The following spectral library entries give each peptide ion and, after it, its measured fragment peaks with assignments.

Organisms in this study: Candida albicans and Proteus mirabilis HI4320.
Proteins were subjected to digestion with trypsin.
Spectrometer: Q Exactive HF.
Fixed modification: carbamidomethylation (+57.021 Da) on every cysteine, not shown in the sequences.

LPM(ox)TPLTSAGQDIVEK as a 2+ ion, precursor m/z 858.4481
	120.0809 82
	129.1025 95 y1-H2O
	130.0865 51 y1-NH3
	136.0624 36
	136.0756 29
	147.1130 50 y1
	175.1201 62
	177.7366 25
	181.0976 29
	183.1490 62 a2
	185.1280 28
	187.1445 28
	201.1241 31
	211.1453 52 b2
	216.1457 79
	221.0948 32
	245.0952 100
	258.1208 30
	258.1477 31 y2-H2O
	276.1560 48 y2
	294.1798 31 b3-CH4SO
	302.6155 25
	304.1644 54
	308.1038 31
	346.1440 63 internal-PM(ox)T
	372.1510 24 internal-AGQD
	375.2258 45 y3
	380.9701 27
	459.2318 38 b4
	488.3080 35 y4
	655.3251 35
	686.4140 54
	688.4001 26
	770.3600 29
	788.4225 43 y7
	898.4983 52
	1047.5289 39 y10
	1257.6575 84 y12
Estimated confidence: confident

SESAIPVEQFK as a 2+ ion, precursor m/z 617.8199
	120.0809 6 immonium F
	126.0549 21
	129.1021 9 y1-H2O
	131.0813 8 internal-SA-CO
	147.1124 8 y1
	154.0494 16
	159.0765 12 internal-SA
	169.1331 31 internal-PV-CO
	171.0759 18
	189.0866 62 a2
	197.1281 29 internal-PV
	199.0707 12 b2-H2O
	217.0814 71 b2
	240.0979 11 internal-EQ-H2O
	258.1057 14 internal-EQ
	268.0929 7
	272.1597 6 internal-SAI
	285.1439 5
	286.1027 90 b3-H2O
	294.1807 19 y2
	304.1132 34 b3
	326.1706 34 internal-PVE
	329.1441 16
	339.1283 9
	343.1974 12
	357.1390 65 b4-H2O
	375.1496 16 b4
	404.2281 15 y3-H2O
	405.2173 17
	422.2378 15 y3
	426.2351 6
	454.2286 37 internal-PVEQ
	533.2711 14 y4-H2O
	551.2798 30 y4
	573.3021 7
	601.2947 12 internal-PVEQF
	650.3481 8 y5
	747.4021 100 y6
	860.4922 8 y7
	1018.5549 6 y9
Estimated confidence: confident

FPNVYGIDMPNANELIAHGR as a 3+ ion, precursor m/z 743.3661
	120.0810 100 immonium F
	129.1021 17
	136.0757 77 immonium Y
	142.1227 22
	147.1130 17
	175.1193 38 y1
	186.1233 15
	187.1442 35
	197.1277 14
	199.1819 14
	209.1036 14 internal-AH
	212.1035 97 internal-PN
	215.1394 22
	232.1407 31 y2
	269.1056 16
	283.1404 25 internal-PNA
	286.1403 28 internal-GID
	302.8413 23
	311.1716 38 internal-PNV
	320.1231 25
	352.1720 17 y3-NH3
	359.1731 19 b3
	369.1998 30 y3
	430.2448 23 a4
	440.2369 77 y4
	458.2435 26 b4
	553.3201 46 y5
	666.4067 35 y6
	700.4790 20
	795.4520 18 y7
	837.5322 22
	906.4394 33 b8
	907.4304 16
	909.4863 35 y8
	966.5750 14
	980.5319 22 y9
	1037.4819 15 b9
	1094.5994 28
	1191.6226 28 y11
	1321.7631 20
Estimated confidence: confident